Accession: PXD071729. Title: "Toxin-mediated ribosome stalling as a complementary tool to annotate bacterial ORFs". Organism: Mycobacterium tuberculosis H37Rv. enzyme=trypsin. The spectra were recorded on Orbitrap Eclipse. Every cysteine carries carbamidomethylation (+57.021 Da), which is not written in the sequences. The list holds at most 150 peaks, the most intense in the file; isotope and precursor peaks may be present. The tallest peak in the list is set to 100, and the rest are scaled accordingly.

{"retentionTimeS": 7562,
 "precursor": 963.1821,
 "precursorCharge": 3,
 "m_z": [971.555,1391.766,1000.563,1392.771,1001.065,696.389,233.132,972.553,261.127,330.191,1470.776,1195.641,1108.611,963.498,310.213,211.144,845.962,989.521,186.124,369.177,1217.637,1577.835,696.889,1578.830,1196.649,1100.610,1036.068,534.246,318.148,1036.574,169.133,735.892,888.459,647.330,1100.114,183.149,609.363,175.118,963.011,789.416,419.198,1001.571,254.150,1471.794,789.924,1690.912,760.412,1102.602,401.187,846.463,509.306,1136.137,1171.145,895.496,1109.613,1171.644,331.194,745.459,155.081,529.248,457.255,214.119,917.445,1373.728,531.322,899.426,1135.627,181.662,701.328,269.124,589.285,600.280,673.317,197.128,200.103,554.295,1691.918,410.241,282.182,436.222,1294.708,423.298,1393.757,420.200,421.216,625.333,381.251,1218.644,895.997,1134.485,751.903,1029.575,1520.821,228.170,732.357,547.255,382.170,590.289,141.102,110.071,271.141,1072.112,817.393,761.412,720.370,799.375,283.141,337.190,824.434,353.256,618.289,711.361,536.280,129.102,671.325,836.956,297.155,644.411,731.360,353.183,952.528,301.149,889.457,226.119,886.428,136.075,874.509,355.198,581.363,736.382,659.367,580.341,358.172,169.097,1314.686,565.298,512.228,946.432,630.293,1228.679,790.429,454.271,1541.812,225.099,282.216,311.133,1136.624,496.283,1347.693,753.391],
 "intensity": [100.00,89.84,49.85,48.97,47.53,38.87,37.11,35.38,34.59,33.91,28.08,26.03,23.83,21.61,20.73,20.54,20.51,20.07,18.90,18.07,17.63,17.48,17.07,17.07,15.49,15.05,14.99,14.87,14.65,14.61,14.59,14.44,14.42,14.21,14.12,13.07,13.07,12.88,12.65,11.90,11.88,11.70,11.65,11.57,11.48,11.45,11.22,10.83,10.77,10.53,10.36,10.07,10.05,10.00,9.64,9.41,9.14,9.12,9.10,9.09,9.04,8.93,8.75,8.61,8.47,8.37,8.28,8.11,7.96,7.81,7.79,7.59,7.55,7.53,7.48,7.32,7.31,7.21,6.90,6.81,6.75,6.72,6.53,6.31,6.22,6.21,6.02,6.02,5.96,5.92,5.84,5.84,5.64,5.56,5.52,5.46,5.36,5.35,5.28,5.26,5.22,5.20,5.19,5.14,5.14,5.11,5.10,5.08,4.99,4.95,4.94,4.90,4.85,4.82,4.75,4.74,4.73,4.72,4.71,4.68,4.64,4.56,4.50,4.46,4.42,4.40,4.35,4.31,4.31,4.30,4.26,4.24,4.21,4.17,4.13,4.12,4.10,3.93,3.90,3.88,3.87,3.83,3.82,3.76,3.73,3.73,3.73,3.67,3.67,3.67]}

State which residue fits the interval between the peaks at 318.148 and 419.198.
Between the peaks lies a gap of 101.050, matching threonine (T), for which the residue mass is 101.048.

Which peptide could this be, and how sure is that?
- M[Oxidation]LGTQAAGAAPLVLGEPVSHPETIATAIR, very high

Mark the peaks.
Imm-H at 110.071, internal AP-CO at 141.102, internal AP at 169.097, y1 at 175.118, internal PL-CO at 183.149, b2-CH4SO at 197.128, internal QA at 200.103, internal PL at 211.144, internal SH at 225.099, a2 at 233.132, b3-CH4SO at 254.150, b2 at 261.127, internal QAA at 271.141, internal APL at 282.182, internal TQA-H2O at 283.141, internal GAAP at 297.155, internal TQA at 301.149, internal PLV at 310.213, b3 at 318.148, b4-CH4SO at 355.198, internal GTQA at 358.172, internal APLV at 381.251, b4-H2O at 401.187, b4 at 419.198, b4 isotope at 420.200, internal PLVL at 423.298, b5-H2O at 529.248, y5 at 531.322, b5 at 547.255, b6-CH4SO at 554.295, b6-H2O at 600.280, internal PLVLGE at 609.363, b6 at 618.289, b7-CH4SO at 625.333, y6 at 644.411, b7-H2O at 671.325, y13^2+ at 696.389, y13^2+ isotope at 696.889, y7 at 745.459, y14-H2O^2+ at 751.903, b9-CH4SO at 753.391, y15^2+ at 789.416, y15^2+ isotope at 789.924, y15^2+ 2nd isotope at 790.429, b9-H2O at 799.375, b9 at 817.393, y16-H2O^2+ at 836.956, y16^2+ at 845.962, y16^2+ isotope at 846.463, y8 at 874.509, y17^2+ at 895.496, y17^2+ isotope at 895.997, y9 at 971.555, y9 isotope at 972.553, y19^2+ at 1000.563, y19^2+ isotope at 1001.065, y19^2+ 2nd isotope at 1001.571, y20^2+ at 1036.068, y20^2+ isotope at 1036.574, y22^2+ at 1100.114, y22^2+ isotope at 1100.610, y10 at 1108.611, y10 isotope at 1109.613, y23^2+ at 1135.627, y23^2+ isotope at 1136.137, y24^2+ at 1171.145, y24^2+ isotope at 1171.644, y11 at 1195.641, y11 isotope at 1196.649, y12 at 1294.708, y13 at 1391.766, y13 isotope at 1392.771, y14 at 1520.821, y15 at 1577.835, y15 isotope at 1578.830, y16 at 1690.912, y16 isotope at 1691.918

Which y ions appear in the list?
y1, y5, y6, y7, y8, y9, y10, y11, y12, y13, y14, y15, y16, y17, y19, y20, y22, y23 and y24.

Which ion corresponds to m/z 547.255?
m/z 547.255 is identified as b5, representing the first 5 residues (MLGTQ), charge 1+.

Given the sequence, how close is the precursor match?
Error -1.0 ppm vs. calculated m/z 963.1831.